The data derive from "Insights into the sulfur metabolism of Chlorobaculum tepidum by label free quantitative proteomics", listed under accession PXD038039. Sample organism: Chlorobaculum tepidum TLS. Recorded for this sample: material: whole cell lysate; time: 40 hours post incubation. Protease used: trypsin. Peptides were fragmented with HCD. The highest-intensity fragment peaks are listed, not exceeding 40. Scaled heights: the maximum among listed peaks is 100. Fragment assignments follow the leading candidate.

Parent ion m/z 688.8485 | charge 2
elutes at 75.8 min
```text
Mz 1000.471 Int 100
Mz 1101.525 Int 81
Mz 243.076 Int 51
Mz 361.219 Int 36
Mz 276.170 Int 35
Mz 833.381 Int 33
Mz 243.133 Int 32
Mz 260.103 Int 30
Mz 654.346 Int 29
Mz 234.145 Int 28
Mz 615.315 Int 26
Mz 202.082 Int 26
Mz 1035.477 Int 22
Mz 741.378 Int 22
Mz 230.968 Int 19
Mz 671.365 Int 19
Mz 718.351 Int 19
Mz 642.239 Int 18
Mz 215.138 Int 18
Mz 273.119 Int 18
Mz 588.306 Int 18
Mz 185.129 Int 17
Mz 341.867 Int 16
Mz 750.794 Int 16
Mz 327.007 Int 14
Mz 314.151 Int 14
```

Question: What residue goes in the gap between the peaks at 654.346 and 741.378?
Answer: The residue matching the gap of 87.032 is serine (S), residue mass 87.032.

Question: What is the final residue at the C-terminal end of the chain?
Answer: K, lysine.

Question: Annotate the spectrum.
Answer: 234.145 [y2]; 654.346 [y6]; 741.378 [y7]; 1000.471 [y10]; 1101.525 [y11]; 615.315 [y12++]; 276.170 [b2]

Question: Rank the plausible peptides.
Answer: FKTGAMSYGSISK
Conf.: 99%

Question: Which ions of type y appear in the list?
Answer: y2, y6, y7, y10, y11 and y12.

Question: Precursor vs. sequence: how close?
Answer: Taking 688.8476 as the calculated m/z, the error equals +1.4 ppm.

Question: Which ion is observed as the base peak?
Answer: It is y10 at m/z 1000.471: the last 10 residues (GAMSYGSISK), charge 1+.

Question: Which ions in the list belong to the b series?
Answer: b2.